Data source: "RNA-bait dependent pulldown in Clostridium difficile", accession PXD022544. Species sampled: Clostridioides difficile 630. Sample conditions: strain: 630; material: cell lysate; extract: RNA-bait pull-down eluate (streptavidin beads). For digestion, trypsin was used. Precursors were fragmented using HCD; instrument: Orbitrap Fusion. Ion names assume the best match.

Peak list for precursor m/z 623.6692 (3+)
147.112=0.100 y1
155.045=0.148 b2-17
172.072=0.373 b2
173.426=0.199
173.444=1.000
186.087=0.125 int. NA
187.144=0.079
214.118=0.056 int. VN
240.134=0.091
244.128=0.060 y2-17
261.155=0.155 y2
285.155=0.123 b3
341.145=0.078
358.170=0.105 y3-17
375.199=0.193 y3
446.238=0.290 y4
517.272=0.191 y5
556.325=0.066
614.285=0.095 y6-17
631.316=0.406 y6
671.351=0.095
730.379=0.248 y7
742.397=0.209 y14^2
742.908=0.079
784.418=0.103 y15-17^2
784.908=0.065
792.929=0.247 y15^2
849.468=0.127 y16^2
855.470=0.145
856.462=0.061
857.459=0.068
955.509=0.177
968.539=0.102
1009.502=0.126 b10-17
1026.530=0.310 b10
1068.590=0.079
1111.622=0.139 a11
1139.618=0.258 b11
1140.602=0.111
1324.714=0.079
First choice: GNITNLRADAIVNAANNK (almost certain, 99%)
Molecular formula: C77H133N27O27
Theoretical neutral mass: 1867.9864 Da
Error: -0.3 ppm
Explained intensity: 62%
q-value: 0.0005
Protein match: Protein-ADP-ribose hydrolase (CD630_08650, Q18A61)
Protein positions: 112-129
Protein's organism: Clostridioides difficile
Observed mass: 1867.986 Da
Residues the ladder does not order: G1-N2, N5-A10